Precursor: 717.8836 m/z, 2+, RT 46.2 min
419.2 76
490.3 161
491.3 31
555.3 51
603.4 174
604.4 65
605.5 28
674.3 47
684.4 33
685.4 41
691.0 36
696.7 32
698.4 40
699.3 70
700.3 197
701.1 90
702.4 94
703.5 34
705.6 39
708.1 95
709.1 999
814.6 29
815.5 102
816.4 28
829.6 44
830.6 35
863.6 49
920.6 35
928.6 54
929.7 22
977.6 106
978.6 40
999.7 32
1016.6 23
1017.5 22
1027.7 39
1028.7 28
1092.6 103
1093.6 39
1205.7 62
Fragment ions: 419.2 -> y4 | 490.3 -> y5 | 603.4 -> y6 | 863.6 -> y8 | 920.6 -> y9 | 977.6 -> y10 | 1092.6 -> y11 | 1205.7 -> y12 | 1016.6 -> b10 | 698.4 -> y7-H2O | 555.3 -> b6-NH3 | 702.4 -> b7-NH3 | 815.5 -> b8-NH3 | 928.6 -> b9-NH3 | 999.7 -> b10-NH3 | 709.1 -> p-H2O²⁺ | 491.3 -> y5+i | 604.4 -> y6+i | 703.5 -> b7-NH3+i | 816.4 -> b8-NH3+i | 929.7 -> b9-NH3+i | 978.6 -> y10+i | 1093.6 -> y11+i
Match: QTIDGGFIIAGNTK
Chance of being right: 0.99
Other contenders: none found
Modified residues: none | Precursor mass error: +0.8 ppm | Explained intensity: 73% | Bond coverage: 8 of 13 | Order not fixed by the main ion series: Q1-T2, F7-I8, G11-K14

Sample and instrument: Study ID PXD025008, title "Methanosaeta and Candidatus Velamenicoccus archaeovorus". Differential ultracentrifugation (10 000 S and 100 S), protein extraction, SDS-PAGE with 10 slices per lane, in-gel trypsin digestion, C18 ZipTip cleanup, Easy-nLC II nano-HPLC with LTQ Orbitrap Velos MS/MS. Experimental condition: run type: fraction series; organism: Methanosaeta and Candidatus Velamenicoccus archaeovorus (enrichment culture); material: cells; medium: methanogenic medium with limonene as carbon source; fraction: gel slice 01. The protease here was trypsin. Setup: LTQ Orbitrap Velos, CID. Expect fragment mass errors of up to 0.5 m/z.